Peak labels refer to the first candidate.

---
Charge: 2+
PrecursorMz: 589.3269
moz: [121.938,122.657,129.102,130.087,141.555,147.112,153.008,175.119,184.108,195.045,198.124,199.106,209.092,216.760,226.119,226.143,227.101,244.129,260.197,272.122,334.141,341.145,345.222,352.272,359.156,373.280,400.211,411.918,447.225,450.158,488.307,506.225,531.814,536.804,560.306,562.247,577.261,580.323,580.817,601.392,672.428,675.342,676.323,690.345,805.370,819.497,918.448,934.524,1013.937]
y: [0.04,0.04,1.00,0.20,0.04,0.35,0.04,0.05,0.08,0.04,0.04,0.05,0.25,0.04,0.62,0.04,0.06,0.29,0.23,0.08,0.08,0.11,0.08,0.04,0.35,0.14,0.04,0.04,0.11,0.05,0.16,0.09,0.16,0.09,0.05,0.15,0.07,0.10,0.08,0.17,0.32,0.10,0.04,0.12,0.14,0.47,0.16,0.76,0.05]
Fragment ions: 147.112 = y1, 260.197 = y2, 373.280 = y3, 488.307 = y4, 601.392 = y5, 672.428 = y6, 819.497 = y7, 934.524 = y8, 531.814 = y9^2+, 244.129 = b2, 359.156 = b3, 506.225 = b4, 577.261 = b5, 690.345 = b6, 805.370 = b7, 918.448 = b8, 129.102 = y1-18, 130.087 = y1-17, 226.119 = b2-18, 227.101 = b2-17, 341.145 = b3-18, 580.323 = prec-18^2+, 580.817 = prec-17^2+, 334.141 = internal DFA, 447.225 = internal DFAI
Putative peptide: DKDFAIDIIK
Confidence: 99%
Competing matches: nothing close
Modified residues: none | Elemental formula: C54H88N12O17 | Precursor error: +0.2 ppm | Explained intensity: 80% | Cleavages seen: 9 of 9 | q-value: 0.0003 | Source protein: Inorganic pyrophosphatase (PPA1, Q15181) | Location: 212-221 | Protein's organism: Homo sapiens | Residues whose order the peaks leave open: none

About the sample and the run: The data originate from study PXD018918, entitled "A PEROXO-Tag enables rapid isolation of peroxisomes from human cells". organism=Homo sapiens. The study introduces a peroxisome-targeted 3XHA epitope tag (PEROXO-Tag) and an anti-HA immunoprecipitation workflow for rapid isolation of peroxisomes from HEK293T cells, characterised by proteomics. Sample conditions: strain: HEK293T; material: whole-cell lysate; extract: none (whole-cell digest); pool: Control-PEROXO and HA-PEROXO cells combined, high pH fractionated. Cleaved with trypsin. The mass spectrometer used for acquisition was Q Exactive HF-X.